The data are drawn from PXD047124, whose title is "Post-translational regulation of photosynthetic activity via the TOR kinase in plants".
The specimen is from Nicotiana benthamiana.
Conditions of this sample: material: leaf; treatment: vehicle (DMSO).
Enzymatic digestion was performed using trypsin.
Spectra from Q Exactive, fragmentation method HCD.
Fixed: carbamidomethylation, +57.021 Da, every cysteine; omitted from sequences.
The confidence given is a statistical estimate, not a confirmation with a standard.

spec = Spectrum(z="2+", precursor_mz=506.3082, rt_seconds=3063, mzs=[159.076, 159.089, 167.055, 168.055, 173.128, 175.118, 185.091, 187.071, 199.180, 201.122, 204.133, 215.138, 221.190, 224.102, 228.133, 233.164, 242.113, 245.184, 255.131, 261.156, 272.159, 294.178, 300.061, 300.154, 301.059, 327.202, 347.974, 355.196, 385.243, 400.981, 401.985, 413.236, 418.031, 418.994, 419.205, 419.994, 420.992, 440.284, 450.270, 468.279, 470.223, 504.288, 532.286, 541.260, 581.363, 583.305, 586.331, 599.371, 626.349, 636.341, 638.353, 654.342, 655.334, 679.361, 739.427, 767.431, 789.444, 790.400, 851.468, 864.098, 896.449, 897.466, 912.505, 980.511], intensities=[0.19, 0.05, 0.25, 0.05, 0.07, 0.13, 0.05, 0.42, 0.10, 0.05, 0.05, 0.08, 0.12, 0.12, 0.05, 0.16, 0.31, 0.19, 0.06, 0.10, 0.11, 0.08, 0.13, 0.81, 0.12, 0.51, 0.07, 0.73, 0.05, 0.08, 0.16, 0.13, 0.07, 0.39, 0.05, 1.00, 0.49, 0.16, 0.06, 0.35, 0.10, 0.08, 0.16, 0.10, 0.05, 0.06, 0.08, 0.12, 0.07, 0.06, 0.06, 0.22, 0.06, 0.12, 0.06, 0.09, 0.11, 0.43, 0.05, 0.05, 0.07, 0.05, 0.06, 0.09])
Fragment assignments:
| m/z | ion |
|---|---|
| 159.076 | a2 |
| 187.071 | b2 |
| 224.102 | internal PSG-H2O |
| 242.113 | internal PSG |
| 245.184 | y2 |
| 272.159 | a3 |
| 300.154 | b3 |
| 355.196 | internal IPSG |
| 385.243 | a4 |
| 413.236 | b4 |
| 468.279 | internal PSGII |
| 581.363 | y6-H2O |
| 599.371 | y6 |
| 626.349 | a7 |
| 636.341 | b7-H2O |
| 654.342 | b7 |
| 739.427 | a8 |
| 767.431 | b8 |
Match: DALIPSGIII
Estimated confidence: 98%
PTMs: none | Molecular formula: C47H82N10O14 | Mass error: +0.6 ppm | Bond coverage: 5 of 9 | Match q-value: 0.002 | Precursor neutral mass: 1010.602 Da | Residues the ladder does not order: D1-A2, P5-G7